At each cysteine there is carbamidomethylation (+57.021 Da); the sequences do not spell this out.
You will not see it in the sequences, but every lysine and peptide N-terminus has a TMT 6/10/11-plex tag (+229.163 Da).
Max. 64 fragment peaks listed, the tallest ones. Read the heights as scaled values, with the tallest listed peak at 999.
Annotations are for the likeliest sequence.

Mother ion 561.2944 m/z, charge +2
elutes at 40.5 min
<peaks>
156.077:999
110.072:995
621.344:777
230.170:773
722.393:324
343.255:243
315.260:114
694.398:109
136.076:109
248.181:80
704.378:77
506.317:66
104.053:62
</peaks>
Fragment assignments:
  104.053 Imm-M
  110.072 Imm-H
  136.076 Imm-Y
  156.077 y1
  230.170 intact tag
  315.260 a1
  343.255 b1
  506.317 b2
  621.344 b3
  694.398 a4
  704.378 b4-18
  722.393 b4
Proposed sequence: IYDTMLH 0.99
Chemical formula: C48[13C]4H81N10[15N]O14S
Calculated monoisotopic mass: 1120.5790 Da
Precursor error: -4.2 ppm
Share of listed intensity explained: 98%
Bonds covered: 5 of 6
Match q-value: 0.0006
Protein match: Collagen alpha-2(VI) chain (col6a2, A0A8M9PVL2)
Position in protein: 303-309

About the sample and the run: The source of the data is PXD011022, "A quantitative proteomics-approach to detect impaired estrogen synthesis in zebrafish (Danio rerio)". Taxon: Danio rerio. Sample conditions: material: liver; time: 21 days exposure. Protease for the digest: trypsin. The instrument used was Q Exactive.